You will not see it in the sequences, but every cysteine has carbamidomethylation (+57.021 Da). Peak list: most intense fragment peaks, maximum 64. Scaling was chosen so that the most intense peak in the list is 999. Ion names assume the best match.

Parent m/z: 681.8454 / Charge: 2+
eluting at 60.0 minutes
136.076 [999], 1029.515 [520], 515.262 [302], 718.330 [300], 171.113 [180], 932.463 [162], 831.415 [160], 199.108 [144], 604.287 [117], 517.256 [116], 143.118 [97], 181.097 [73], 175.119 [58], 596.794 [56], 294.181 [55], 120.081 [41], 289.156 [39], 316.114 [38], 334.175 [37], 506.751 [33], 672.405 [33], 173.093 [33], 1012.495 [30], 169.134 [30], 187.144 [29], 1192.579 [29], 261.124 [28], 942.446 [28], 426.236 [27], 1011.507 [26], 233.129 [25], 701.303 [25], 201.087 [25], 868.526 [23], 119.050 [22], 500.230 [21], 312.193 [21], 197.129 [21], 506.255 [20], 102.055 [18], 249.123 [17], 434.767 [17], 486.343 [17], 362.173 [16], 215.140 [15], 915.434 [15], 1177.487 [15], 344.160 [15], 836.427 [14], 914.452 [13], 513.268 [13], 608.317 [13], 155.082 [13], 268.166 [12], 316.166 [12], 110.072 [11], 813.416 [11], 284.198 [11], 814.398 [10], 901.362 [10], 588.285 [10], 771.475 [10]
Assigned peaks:
175.119  y1
517.256  y4
604.287  y5
718.330  y6
831.415  y7
932.463  y8
1029.515  y9
515.262  y9++
1192.579  y10
596.794  y10++
171.113  b2
334.175  b3
500.230  y4-NH3
701.303  y6-NH3
914.452  y8-H2O
915.434  y8-NH3
1011.507  y9-H2O
1012.495  y9-NH3
506.255  y9-H2O++
506.751  y9-NH3++
588.285  y10-NH3++
316.166  b3-H2O
143.118  a2
181.097  int PT-H2O
187.144  int TI-CO
197.129  int TI-H2O
199.108  int PT
215.140  int TI
233.129  int YP-CO
261.124  int YP
294.181  int PTI-H2O
312.193  int PTI
344.160  int YPT-H2O
362.173  int YPT
426.236  int PTIN
513.268  int PTINS
136.076  Y immonium
Ranking:
#1 GLYPTINSPMNR (prob. 99%)
Mods: none
Calculated monoisotopic mass: 1361.6762 Da
Error: +0.1 ppm
Intensity explained: 88%
Cleavages seen: 8 of 11
From protein: DUF4910 domain-containing protein (Pden_0089, A1AY62)
Species: Paracoccus denitrificans
Neutral mass: 1361.676 Da
Residues the ladder does not order: G1-L2, P9-N11

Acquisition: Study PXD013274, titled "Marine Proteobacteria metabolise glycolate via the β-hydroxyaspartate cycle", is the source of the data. Sample species: Paracoccus denitrificans PD1222. Recorded for this sample: strain: PD1222; material: cells; time: mid-exponential phase; extract: SDS lysate, tryptic peptides (SP3). Enzyme: trypsin. The peptides were measured on Q Exactive.